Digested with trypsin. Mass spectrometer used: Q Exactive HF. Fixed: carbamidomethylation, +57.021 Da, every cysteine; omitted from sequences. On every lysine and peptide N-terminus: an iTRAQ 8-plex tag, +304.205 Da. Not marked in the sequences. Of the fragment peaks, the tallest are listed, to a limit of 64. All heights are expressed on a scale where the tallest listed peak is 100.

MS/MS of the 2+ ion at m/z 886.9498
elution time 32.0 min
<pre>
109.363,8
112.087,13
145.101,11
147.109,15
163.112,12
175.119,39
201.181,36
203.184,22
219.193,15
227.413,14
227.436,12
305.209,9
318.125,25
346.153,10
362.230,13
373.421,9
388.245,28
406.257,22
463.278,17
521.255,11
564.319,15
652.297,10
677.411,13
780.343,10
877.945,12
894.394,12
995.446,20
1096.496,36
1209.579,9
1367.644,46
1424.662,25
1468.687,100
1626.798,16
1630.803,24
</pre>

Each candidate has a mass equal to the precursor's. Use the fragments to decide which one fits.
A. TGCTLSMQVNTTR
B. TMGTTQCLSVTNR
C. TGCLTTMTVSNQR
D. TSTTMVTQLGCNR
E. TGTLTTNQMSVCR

Option E, TGTLTTNQMSVCR. The counts of b and y ions that match are 4 for A, 3 for B, 4 for C, 3 for D and 13 for E.

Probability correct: 99%
Fragment assignments:
- immonium R-NH3, 112.087
- y1, 175.119
- y2-NH3, 318.125
- b1, 406.257
- b2, 463.278
- y4, 521.255
- b3, 564.319
- y5, 652.297
- b4, 677.411
- y6, 780.343
- parent-H2O^2+, 877.945
- y7, 894.394
- y8, 995.446
- y9, 1096.496
- y10, 1209.579
- y12, 1367.644